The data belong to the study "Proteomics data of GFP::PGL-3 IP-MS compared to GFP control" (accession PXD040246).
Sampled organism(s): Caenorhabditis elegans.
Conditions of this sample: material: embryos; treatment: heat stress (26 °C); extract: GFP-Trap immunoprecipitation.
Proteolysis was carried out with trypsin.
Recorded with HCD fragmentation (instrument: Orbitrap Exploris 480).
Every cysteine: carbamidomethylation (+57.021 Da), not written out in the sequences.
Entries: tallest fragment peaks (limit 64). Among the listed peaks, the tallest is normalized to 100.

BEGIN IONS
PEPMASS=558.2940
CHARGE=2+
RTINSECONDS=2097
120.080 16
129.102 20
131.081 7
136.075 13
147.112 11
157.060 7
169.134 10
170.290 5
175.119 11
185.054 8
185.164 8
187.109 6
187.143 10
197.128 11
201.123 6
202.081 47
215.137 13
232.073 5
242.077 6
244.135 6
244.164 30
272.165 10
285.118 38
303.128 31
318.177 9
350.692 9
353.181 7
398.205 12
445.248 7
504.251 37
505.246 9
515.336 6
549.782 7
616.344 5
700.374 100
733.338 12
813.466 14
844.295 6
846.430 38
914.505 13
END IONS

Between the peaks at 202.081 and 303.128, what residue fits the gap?
The residue mass of threonine (T) is 101.048, which matches the gap of 101.047.

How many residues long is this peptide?
Residues: 10.

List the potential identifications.
SNTLPVWGNK (99%)

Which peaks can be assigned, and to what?
129.102 is y1-H2O, 147.112 is y1, 169.134 is int PV-CO, 185.054 is b2-NH3, 187.143 is int TL-CO, 197.128 is int PV, 202.081 is b2, 215.137 is int TL, 285.118 is b3-H2O, 303.128 is b3, 318.177 is y3, 350.692 is y6²⁺, 398.205 is b4-H2O, 504.251 is y4, 549.782 is prec-NH3²⁺, 700.374 is y6, 914.505 is y8

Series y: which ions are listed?
y1, y3, y4, y6 and y8.

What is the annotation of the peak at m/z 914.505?
That's y8 at m/z 914.505, in other words the last 8 residues (TLPVWGNK), charge 1+.